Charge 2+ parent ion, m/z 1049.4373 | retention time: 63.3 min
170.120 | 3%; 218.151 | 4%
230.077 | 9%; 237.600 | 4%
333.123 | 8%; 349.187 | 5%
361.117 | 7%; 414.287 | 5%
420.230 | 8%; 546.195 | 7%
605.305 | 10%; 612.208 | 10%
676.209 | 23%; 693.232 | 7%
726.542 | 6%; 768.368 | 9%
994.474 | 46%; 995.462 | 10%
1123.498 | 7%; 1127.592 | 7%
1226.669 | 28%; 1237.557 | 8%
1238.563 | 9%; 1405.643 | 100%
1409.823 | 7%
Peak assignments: y2 +AK 218.151, y3 +M 349.187, y4 +A 420.230, y6 +GQ 605.305, y7 +Y 768.368, y9 +PE 994.474, y10 +E 1123.498, y11 +N 1237.557, y13 +PA 1405.643, b2 +DN 230.077, b3 +M 361.117, b5 +QG 546.195, b6 +M[Oxidation] 693.232, b6-NH3 676.209, a3 333.123, y11 isotope 1238.563
Hits:
1. DNMQGM[Oxidation]PANEPEYGQAMAK - high, 98%
Molecular formula: C85H132N24O32S3 | Precursor mass error: -0.1 ppm | Share of listed intensity explained: 77% | Neutral mass: 2096.860 Da

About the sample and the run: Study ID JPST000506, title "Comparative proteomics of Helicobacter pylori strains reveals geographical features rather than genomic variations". Sample details: organism: Helicobacter pylori. Protein digestion was performed with trypsin.